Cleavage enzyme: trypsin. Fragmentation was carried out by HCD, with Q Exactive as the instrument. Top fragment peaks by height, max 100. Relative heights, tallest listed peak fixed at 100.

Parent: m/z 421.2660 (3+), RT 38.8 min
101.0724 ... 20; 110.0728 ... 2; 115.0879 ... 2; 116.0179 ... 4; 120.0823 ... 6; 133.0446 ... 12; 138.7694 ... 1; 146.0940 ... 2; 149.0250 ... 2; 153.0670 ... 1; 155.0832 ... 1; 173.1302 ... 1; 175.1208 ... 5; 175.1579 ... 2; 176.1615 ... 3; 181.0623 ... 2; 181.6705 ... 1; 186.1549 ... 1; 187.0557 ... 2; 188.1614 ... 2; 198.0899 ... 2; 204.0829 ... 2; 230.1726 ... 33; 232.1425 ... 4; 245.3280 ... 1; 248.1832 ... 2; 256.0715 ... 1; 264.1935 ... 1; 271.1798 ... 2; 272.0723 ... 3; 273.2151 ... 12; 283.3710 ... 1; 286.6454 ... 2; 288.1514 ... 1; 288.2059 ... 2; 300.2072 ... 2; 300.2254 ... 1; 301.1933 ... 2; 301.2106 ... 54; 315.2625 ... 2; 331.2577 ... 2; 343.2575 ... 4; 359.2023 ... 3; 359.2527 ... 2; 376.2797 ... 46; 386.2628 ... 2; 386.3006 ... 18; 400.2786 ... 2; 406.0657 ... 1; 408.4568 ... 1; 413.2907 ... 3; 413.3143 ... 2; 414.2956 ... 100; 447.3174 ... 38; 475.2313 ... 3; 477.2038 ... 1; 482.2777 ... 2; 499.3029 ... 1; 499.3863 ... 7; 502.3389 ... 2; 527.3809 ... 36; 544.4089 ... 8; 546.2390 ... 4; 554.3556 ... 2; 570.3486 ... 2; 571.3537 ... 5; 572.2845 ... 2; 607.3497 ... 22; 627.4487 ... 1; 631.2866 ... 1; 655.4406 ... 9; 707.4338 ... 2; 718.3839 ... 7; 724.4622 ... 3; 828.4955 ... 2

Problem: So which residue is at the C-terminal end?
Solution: It is lysine (K).

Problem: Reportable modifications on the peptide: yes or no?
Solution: Yes, it has a TMT 6/10/11-plex tag on the N-terminus, carbamidomethylation on C5 and a TMT 6/10/11-plex tag on K7.

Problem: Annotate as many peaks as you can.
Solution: 101.0724 imm(Q) | 133.0446 imm(C(cam)) | 230.1726 tag ion | 273.2151 a1 | 301.2106 b1 | 359.2527 y1-NH3 | 376.2797 y1 | 386.3006 a2 | 414.2956 b2 | 447.3174 y2 | 499.3863 a3 | 527.3809 b3 | 607.3497 y3 | 627.4487 a4 | 655.4406 b4 | 718.3839 y4-NH3

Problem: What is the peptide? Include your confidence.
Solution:
1) [TMT6plex]-ALIQC[Carbamidomethyl]AK[TMT6plex] (0.99)

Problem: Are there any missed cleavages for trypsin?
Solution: Missed cleavages: none.

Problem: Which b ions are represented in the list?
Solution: b1, b2, b3 and b4.

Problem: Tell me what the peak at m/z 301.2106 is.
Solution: Ion: b1. m/z: 301.2106. Corresponds to the first residue (A), charge 1+.

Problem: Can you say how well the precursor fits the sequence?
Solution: The m/z should be 421.2616 in theory, so the error is +10.4 ppm.